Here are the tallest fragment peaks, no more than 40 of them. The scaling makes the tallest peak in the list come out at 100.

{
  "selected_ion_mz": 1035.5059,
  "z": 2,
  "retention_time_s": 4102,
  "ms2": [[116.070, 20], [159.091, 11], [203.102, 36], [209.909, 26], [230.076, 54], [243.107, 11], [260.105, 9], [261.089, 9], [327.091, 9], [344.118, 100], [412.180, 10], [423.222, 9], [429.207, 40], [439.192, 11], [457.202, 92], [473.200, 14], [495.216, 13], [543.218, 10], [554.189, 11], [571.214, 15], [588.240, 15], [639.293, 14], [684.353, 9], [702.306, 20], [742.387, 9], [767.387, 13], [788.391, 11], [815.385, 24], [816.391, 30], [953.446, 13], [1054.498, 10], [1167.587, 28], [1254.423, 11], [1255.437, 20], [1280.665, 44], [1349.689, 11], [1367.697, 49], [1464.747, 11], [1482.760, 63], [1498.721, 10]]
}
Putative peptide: DNNIMPPLDTDKGETLLSP, 90%
Modifications: none
Chemical formula: C88H144N22O33S
Calculated mass: 2068.9987 Da
Precursor mass error: -0.7 ppm
Bond coverage: 6 of 18
Source protein: Tight junction protein ZO-1-like isoform X1 (LOC116307187, A0A6P8J083)
Protein positions: 1596-1614
Measured neutral mass: 2068.997 Da
Termini: one end was not made by the enzyme
Residues the ladder does not order: D1-N2, P6-L17
Fragment matches: 344.118 -> b3 | 457.202 -> b4 | 1482.760 -> y14 | 230.076 -> b2 | 1367.697 -> y13-H2O | 429.207 -> a4 | 203.102 -> y2 | 116.070 -> y1 | 571.214 -> b5-NH3 | 588.240 -> b5 | 639.293 -> PPLDTD internal | 439.192 -> b4-H2O | 1464.747 -> y14-H2O | 327.091 -> b3-NH3 | 684.353 -> y13-H2O^2 | 423.222 -> PPLD internal

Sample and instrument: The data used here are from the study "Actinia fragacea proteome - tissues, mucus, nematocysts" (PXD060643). Organism(s): Actinia fragacea. Sample details: extract: SDT buffer protein extract, trypsin digest. The digest was prepared with trypsin. Data acquired on Q Exactive HF.